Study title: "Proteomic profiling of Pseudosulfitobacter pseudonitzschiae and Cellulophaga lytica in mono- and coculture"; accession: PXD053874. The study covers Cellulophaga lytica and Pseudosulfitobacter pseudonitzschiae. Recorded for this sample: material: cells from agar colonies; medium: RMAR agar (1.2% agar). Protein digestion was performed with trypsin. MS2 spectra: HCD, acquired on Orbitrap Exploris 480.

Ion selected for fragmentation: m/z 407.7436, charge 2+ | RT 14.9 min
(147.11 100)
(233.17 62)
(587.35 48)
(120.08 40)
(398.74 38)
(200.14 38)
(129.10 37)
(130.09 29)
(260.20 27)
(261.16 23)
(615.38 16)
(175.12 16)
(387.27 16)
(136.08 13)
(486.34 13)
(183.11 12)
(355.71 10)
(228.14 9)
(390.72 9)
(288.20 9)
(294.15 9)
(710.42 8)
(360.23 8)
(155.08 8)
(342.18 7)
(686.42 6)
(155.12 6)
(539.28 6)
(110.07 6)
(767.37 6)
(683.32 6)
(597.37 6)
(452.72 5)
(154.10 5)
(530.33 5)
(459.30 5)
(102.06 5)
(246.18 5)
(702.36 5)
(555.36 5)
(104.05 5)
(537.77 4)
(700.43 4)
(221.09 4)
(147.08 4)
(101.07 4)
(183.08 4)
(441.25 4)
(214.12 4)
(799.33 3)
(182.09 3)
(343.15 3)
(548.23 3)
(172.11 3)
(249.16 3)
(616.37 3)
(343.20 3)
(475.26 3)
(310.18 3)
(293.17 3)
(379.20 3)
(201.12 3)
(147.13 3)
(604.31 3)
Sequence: NLGAVNVK
Match confidence: secure, 99%
Other candidates: none close
PTMs: none; Intensity explained: 44%; Bond coverage: 7 of 7
Explained peaks: {"y1": 147.11, "y6": 587.35, "prec-H2O²⁺": 398.74, "a2": 200.14, "y1-H2O": 129.10, "y1-NH3": 130.09, "b2": 228.14, "y3": 360.23, "internal-GAVN": 342.18, "y5": 530.33, "y4": 459.30, "y2": 246.18, "y7": 700.43, "y3-NH3": 343.20}